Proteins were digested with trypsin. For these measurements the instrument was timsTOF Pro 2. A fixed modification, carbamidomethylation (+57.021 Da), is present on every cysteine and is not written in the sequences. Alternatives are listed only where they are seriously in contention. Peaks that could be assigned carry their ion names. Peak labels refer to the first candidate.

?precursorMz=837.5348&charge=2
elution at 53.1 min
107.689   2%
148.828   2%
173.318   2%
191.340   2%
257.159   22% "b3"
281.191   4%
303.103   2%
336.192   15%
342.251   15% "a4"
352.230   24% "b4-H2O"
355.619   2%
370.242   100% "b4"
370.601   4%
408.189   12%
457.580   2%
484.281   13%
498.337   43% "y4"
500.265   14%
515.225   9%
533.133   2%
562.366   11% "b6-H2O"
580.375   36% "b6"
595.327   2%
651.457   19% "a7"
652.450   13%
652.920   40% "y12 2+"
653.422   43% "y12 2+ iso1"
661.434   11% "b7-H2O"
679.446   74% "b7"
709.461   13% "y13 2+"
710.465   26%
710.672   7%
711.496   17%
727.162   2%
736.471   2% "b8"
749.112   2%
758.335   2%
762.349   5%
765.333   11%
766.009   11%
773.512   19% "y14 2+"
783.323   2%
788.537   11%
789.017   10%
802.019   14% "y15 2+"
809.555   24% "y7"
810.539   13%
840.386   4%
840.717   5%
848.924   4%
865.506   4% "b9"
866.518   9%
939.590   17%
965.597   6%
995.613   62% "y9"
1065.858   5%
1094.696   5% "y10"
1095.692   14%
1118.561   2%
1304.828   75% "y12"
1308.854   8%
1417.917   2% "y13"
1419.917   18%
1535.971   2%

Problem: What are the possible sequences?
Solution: AGKLPIVGEVVLPILR, very high

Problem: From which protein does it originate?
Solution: Tail terminator (18, Q9B0A3), residues 2 to 17.

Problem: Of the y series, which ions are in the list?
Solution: y4, y7, y9, y10, y12, y13, y14 and y15.

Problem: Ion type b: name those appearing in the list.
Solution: b3, b4, b6, b7, b8 and b9.